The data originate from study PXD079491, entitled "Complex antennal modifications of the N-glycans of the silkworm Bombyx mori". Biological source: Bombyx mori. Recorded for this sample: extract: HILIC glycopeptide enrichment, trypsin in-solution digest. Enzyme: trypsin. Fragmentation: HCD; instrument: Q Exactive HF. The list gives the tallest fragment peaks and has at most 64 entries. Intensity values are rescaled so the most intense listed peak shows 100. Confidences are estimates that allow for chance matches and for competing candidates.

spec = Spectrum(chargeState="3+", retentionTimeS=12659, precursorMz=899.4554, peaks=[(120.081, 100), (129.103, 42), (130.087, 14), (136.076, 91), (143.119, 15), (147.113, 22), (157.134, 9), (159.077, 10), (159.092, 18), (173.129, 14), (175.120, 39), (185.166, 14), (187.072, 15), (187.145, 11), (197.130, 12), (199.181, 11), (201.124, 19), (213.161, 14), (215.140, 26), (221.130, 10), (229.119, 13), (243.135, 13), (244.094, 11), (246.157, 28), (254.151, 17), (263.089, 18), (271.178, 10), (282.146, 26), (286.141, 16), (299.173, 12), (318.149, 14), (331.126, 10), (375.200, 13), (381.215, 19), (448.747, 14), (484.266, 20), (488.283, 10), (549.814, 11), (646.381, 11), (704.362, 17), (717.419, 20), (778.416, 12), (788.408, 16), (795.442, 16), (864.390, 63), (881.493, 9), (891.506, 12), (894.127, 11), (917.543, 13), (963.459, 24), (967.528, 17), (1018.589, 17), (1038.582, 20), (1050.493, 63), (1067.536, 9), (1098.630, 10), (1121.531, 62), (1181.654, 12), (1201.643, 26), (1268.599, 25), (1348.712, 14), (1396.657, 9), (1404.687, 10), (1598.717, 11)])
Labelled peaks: 120.081 = immonium F | 159.077 = internal AS | 173.129 = internal TV-CO | 175.120 = y1 | 185.166 = internal LV-CO | 201.124 = internal TV | 213.161 = internal LV | 215.140 = internal EL-CO | 243.135 = internal EL | 244.094 = internal DQ | 246.157 = y2 | 271.178 = a2 | 282.146 = b2-NH3 | 299.173 = b2 | 331.126 = internal SDQ | 375.200 = y3 | 381.215 = b3-NH3 | 488.283 = y4 | 704.362 = y6 | 795.442 = b7-H2O | 864.390 = y7 | 963.459 = y8 | 967.528 = b9-H2O | 1050.493 = y9 | 1098.630 = b10 | 1121.531 = y10 | 1268.599 = y11 | 1396.657 = y12 | 1598.717 = y14
Top candidate: (cam)-QLVQSTVTALSDQFASVC(cam)SELEAR
Confidence: doubtful
Precursor neutral mass: 2695.344 Da